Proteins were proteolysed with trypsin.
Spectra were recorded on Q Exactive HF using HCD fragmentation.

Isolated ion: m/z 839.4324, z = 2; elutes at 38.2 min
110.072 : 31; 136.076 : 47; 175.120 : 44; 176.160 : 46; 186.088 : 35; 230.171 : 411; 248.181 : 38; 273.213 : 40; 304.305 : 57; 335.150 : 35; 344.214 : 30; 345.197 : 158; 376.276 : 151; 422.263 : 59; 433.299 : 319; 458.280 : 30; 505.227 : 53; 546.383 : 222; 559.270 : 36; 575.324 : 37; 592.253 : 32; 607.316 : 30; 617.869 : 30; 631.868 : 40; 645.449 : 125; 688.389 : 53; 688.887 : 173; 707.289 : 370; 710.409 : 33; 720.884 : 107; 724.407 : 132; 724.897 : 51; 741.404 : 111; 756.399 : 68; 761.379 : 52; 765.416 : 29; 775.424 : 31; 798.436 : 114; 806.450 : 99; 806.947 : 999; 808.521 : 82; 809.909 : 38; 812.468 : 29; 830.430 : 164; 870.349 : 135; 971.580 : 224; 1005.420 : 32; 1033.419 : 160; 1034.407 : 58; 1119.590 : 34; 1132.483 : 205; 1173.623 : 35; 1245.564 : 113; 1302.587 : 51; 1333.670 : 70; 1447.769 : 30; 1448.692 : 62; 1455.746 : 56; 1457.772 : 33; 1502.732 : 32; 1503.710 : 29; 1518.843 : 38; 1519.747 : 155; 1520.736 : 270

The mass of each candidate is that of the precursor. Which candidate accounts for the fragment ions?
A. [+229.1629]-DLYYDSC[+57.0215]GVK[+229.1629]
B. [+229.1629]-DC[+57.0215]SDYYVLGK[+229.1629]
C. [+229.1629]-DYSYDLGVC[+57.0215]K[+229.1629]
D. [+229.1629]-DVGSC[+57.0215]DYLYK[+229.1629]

B - [+229.1629]-DC[+57.0215]SDYYVLGK[+229.1629].

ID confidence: 99%
What each peak is:
  136.076 imm Y
  230.171 cleaved tag
  345.197 b1
  376.276 y1
  433.299 y2
  505.227 b2
  546.383 y3
  592.253 b3
  645.449 y4
  707.289 b4
  808.521 y5
  830.430 p-H2O 2+
  870.349 b5
  971.580 y6
  1005.420 a6
  1033.419 b6
  1132.483 b7
  1173.623 y8
  1245.564 b8
  1302.587 b9
  1333.670 y9